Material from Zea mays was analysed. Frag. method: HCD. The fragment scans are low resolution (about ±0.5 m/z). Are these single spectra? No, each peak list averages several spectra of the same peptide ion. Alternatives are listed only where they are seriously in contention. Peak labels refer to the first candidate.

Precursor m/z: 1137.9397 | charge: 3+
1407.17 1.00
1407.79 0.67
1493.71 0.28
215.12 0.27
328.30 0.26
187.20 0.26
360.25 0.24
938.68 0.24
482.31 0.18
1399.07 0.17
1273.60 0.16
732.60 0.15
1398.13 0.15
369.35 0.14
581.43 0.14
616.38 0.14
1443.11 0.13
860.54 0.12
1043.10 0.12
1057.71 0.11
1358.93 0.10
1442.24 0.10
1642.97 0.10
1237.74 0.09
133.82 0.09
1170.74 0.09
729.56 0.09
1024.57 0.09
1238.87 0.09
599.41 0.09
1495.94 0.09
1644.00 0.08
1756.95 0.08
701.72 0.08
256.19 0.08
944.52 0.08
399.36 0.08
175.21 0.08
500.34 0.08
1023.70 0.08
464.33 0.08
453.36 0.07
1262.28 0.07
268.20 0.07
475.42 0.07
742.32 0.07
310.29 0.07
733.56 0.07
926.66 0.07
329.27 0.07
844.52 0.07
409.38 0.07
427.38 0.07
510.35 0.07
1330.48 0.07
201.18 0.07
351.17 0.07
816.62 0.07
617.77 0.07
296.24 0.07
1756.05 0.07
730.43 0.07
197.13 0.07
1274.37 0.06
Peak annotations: 187.20: a2, 197.13: b2-H2O, 215.12: b2, 310.29: b3-H2O, 328.30: b3, 360.25: y3, 399.36: a4, 409.38: b4-H2O, 427.38: b4, 475.42: y4, 500.34: a5, 510.35: b5-H2O, 581.43: b6-H2O, 599.41: b6, 732.60: y7, 733.56: y7 M+1, 860.54: y8, 938.68: y26^3, 1237.74: y11, 1238.87: y11 M+1, 1273.60: y23^2, 1330.48: y24^2, 1358.93: y25^2, 1407.17: y26^2, 1443.11: y27^2, 1493.71: y28^2, 1495.94: y13, 1642.97: y14, 1644.00: y14 M+1, 1756.05: y15, 1756.95: y15 M+1
Interpretation: TLLVTAPGLGQ[+0.9840]YISGAILFEETLYQSAVDGRK
ID confidence: moderate
Not ruled out: TLLVTAPGLGQYISGAILFEETLYQ[+0.9840]SAVDGRK (very weak)